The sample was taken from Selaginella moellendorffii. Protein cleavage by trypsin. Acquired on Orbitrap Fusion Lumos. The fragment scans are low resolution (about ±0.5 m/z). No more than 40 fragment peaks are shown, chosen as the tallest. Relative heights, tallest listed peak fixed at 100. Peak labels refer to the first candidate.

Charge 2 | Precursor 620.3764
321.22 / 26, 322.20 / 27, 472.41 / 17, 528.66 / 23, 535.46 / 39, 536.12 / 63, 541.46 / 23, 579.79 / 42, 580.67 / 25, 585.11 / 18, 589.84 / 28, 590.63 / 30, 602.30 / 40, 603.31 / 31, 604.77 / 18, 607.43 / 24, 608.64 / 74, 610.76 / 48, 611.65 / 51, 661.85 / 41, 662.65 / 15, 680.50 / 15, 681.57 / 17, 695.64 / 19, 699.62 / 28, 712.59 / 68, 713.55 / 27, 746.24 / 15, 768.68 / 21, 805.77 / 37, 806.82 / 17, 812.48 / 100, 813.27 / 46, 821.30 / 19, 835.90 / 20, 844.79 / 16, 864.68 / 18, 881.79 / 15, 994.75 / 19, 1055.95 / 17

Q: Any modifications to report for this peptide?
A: None.

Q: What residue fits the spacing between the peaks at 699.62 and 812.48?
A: Peak-to-peak difference 112.86; matches leucine or isoleucine (L/I), residue mass 113.08.

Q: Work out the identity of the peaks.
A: 472.41 y(4), 699.62 y(6) +NL, 812.48 y(7) +L, 1055.95 y(9) +DQ, 528.66 y(9)++, 585.11 y(10)++ +L, 541.46 b(5), 768.68 b(7) +NL, 881.79 b(8) +L, 994.75 b(9) +I, 864.68 b(8)-NH3, 611.65 p-H2O++

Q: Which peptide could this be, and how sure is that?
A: ALDQLNLLIAR
Probability: 99%
Not ruled out: none close

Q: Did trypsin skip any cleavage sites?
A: The peptide contains none.

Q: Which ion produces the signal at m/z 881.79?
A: That's b(8) at m/z 881.79, in other words the first 8 residues (ALDQLNLL), charge 1+.